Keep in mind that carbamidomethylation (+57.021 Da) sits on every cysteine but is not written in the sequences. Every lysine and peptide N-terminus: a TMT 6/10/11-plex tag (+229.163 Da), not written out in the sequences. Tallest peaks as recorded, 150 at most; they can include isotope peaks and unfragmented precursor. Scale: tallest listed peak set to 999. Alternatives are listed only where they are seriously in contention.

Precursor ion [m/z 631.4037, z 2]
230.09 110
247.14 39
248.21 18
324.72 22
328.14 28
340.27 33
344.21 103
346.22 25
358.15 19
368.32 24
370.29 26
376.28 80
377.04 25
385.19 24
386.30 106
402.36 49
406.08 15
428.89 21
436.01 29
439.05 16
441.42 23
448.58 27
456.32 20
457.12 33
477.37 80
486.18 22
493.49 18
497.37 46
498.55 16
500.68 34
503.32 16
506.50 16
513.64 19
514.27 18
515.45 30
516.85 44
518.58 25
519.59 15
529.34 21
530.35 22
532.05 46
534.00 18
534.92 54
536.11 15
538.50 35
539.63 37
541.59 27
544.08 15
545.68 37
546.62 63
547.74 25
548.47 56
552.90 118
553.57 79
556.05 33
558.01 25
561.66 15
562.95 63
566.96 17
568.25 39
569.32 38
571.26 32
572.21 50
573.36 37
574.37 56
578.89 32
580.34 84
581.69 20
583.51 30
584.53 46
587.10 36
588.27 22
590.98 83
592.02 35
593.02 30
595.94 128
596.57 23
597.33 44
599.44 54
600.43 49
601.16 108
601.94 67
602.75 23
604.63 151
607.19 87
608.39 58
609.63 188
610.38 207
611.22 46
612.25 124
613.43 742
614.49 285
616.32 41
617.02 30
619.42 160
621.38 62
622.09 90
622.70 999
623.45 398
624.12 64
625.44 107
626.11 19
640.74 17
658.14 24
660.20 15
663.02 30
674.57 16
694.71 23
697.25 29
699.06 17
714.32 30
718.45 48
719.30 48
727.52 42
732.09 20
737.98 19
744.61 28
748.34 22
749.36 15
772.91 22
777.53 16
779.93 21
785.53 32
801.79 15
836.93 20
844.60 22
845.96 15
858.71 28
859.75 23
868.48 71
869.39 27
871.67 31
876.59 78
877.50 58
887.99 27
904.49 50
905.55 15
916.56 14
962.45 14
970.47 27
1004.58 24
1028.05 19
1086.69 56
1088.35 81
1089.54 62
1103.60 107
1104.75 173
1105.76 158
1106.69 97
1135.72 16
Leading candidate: RQSLATK
Confidence: fairly high, 90%
Other candidates: none found
Modifications: only the fixed ones
Bonds covered: 5 of 6
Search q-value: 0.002
Organism: Homo sapiens
Order taken from the database: Q2-S3
Peaks accounted for:
376.28,y1
386.30,b1
477.37,y2
497.37,b2-NH3
498.55,b2-NH3 M+1
548.47,y3
601.16,b3
622.70,prec-H2O++
785.53,b5
868.48,b6-H2O
876.59,y6

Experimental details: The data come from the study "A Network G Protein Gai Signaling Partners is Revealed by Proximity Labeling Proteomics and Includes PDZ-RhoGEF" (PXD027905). organism=Homo sapiens. Peptides were generated by digestion with trypsin. Spectra were acquired by CID fragmentation; the instrument was Orbitrap Fusion. Low-resolution MS/MS; allow 0.5 m/z on fragment masses.